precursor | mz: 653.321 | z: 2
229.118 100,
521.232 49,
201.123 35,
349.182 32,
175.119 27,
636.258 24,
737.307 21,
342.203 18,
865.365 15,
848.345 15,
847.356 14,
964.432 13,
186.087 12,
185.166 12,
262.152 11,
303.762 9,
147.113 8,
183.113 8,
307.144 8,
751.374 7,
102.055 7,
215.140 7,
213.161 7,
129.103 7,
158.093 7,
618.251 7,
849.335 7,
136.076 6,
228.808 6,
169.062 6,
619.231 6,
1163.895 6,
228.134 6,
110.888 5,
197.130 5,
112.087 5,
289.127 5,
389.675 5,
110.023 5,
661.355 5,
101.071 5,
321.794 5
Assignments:
  101.071 immonium Q
  102.055 immonium E
  112.087 immonium R-NH3
  158.093 y1-NH3
  175.119 y1
  185.166 internal-LV-CO
  201.123 a2
  213.161 internal-LV
  228.134 internal-VQ
  229.118 b2
  262.152 y2
  342.203 b3
  349.182 y3
  521.232 y5
  618.251 y6-H2O
  619.231 y6-NH3
  636.258 y6
  737.307 y7
  847.356 y8-H2O
  848.345 y8-NH3
  865.365 y8
  964.432 y9
Proposed peptide: VELVQTN[+0.9840]GDSSR (99%)
Mods: deamidation on N7; Formula: C52H88N16O23; Theoretical neutral mass: 1304.6208 Da; Intensity explained: 77%; Bonds covered: 9 of 11; From protein: cGMP-dependent protein kinase, isozyme 2 forms cD4/T1/T3A/T3B (for, Q03043); Residues: 791-802; Protein's organism: Drosophila melanogaster; Neutral mass: 1304.627 Da

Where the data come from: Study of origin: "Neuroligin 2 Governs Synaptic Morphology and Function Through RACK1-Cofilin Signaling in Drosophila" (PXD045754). Sample origin: Drosophila melanogaster. Sample conditions: extract: affinity pull-down. Digestion: trypsin. For these measurements the instrument was Q Exactive and fragmentation was done by HCD.